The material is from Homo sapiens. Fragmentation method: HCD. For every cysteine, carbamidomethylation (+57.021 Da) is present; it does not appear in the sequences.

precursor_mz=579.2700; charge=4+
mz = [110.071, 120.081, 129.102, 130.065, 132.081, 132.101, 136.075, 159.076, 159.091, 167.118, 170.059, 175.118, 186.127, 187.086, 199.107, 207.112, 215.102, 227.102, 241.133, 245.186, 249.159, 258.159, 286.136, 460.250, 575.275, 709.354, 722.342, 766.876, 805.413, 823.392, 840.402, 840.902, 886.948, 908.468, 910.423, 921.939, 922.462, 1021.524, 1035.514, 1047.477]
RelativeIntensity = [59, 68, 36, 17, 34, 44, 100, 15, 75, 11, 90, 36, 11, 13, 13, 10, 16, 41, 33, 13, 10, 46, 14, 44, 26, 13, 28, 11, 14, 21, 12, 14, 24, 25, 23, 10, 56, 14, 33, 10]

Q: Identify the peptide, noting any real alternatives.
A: WVDAYFDKIEHSTFDGLDR
Confidence: highly likely

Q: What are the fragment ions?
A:
ion	m/z
imm(H)	110.071
imm(F)	120.081
imm(Y)	136.075
imm(W)	159.091
y1	175.118
int. VD	215.102
a2	258.159
y4	460.250
y5	575.275
y12++	709.354
y6	722.342
y7	823.392
y14++	840.402
y14++ M+1	840.902
y8	910.423
y15++	921.939
y9	1047.477